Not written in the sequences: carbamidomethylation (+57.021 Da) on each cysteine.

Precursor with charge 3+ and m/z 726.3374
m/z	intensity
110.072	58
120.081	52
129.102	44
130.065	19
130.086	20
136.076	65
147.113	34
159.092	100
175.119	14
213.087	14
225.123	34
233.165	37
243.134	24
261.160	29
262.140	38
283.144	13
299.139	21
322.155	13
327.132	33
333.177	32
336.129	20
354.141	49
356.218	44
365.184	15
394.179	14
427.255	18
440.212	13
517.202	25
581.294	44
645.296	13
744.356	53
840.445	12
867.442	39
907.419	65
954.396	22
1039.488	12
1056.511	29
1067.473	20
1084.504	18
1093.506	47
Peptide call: DTHYKPDNLWYYFTADK
Reliability: high
Elemental formula: C103H137N23O30
Intensity explained: 73%
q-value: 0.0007
Species: Spodoptera frugiperda
Measured neutral mass: 2175.990 Da
Order not fixed by the main ion series: D1-H3, P6-L9, F13-T14
Ion assignments: 110.07 is imm(H), 120.08 is imm(F), 129.10 is y1-H2O, 130.09 is y1-NH3, 136.08 is imm(Y), 147.11 is y1, 159.09 is imm(W), 213.09 is internal PD, 262.14 is y2, 299.14 is internal YY-CO, 327.13 is internal YY, 333.18 is y3, 336.13 is b3-H2O, 354.14 is b3, 440.21 is internal PDNL, 517.20 is b4, 581.29 is y5, 645.30 is b5, 744.36 is y6, 907.42 is y7, 954.40 is b8-NH3, 1056.51 is a9, 1067.47 is b9-NH3, 1084.50 is b9, 1093.51 is y8

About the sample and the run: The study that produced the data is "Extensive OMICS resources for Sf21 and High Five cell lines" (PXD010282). The study's record names Spodoptera frugiperda and Trichoplusia ni. Experimental condition: strain: Sf21; material: cells; extract: tryptic peptides, high pH reversed-phase prefractionated; method: MaxQuant Andromeda peak list, HCD FTMS. enzyme=trypsin. Fragments with a clear isotope pattern were recalculated as singly charged ions.